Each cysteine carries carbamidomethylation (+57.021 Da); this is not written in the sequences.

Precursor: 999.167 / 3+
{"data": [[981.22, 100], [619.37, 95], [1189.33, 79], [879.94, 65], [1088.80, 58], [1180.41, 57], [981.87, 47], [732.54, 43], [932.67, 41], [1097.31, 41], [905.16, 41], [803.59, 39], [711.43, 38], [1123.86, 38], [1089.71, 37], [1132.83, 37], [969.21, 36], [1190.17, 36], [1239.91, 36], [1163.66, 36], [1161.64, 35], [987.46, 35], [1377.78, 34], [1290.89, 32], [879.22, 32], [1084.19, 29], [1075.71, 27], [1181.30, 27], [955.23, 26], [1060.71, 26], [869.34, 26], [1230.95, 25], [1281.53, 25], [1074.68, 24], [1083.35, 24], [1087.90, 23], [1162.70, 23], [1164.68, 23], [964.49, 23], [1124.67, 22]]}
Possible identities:
* QFFPFHLIDAMGTLSETQEAITTELR	strong, 90%
Calculated mass: 2994.4797 Da
Backbone bonds with an ion: 9 of 25
Protein's organism: Chlamydomonas reinhardtii
Stretches of unproven order: Q1-L14, T23-R26
Peak identities: 619.37 is y5, 1189.33 is b21^2+, 732.54 is y6, 932.67 is y8, 803.59 is y7, 1132.83 is b20^2+, 1239.91 is b22^2+, 1161.64 is y10, 1377.78 is y12, 1290.89 is y11, 1060.71 is y9, 1230.95 is b22-H2O^2+, 1162.70 is y10 isotope

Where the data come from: Origin (species): Chlamydomonas reinhardtii. Sample details: run type: fraction series; strain: UTEX 2337 (cell wall-less); material: whole cells; extract: nuclear extract (CelLytic PN kit); method: size exclusion fractionation (BioSep-SEC-s4000), Orbitrap Fusion; fraction: 27. Digestion of the proteins employed trypsin. Fragment masses are of low resolution, good to about 0.5 m/z.